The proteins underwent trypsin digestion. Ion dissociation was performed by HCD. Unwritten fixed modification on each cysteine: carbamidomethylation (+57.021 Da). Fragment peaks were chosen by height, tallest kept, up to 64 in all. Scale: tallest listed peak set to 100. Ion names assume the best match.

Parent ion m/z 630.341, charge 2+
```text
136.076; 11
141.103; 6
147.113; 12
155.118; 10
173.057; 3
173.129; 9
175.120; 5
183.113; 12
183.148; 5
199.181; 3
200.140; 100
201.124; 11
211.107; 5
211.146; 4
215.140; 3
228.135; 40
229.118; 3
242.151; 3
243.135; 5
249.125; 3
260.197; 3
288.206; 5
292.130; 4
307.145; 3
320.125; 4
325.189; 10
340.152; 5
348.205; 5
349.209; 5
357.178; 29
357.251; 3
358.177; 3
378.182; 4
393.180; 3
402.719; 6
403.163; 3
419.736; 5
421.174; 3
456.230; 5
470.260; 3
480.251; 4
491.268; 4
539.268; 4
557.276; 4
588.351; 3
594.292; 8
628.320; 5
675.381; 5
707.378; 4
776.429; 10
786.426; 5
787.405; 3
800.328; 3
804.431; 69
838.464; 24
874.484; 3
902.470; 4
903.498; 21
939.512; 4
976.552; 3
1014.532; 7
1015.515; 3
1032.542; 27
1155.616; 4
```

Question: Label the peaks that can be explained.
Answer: y1 = 147.113 | y3 = 349.209 | y4 = 480.251 | y5 = 594.292 | y6 = 707.378 | y7 = 804.431 | y7(2+) = 402.719 | y8 = 903.498 | y9 = 1032.542 | b2 = 228.135 | b3 = 357.178 | y7-H2O = 786.426 | y7-NH3 = 787.405 | y9-H2O = 1014.532 | y9-NH3 = 1015.515 | b2-NH3 = 211.107 | b3-NH3 = 340.152 | a2 = 200.140 | internal-PL-CO = 183.148 | internal-EV-CO = 201.124 | internal-PL = 211.146 | internal-IE-CO = 215.140 | internal-EV = 229.118 | internal-IE = 243.135 | internal-PLN = 325.189 | internal-PLNM = 456.230 | internal-PLNMT = 557.276

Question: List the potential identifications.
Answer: NIEVPLNMTTK
P(correct): 0.99
Probable co-eluting peptide: EGHTPYDISLTSSNVLR (3+, m/z 630.32): y1 = 175.120 | y2 = 288.206 | y5 = 588.351 | y6 = 675.381 | y7 = 776.429 | b7 = 800.328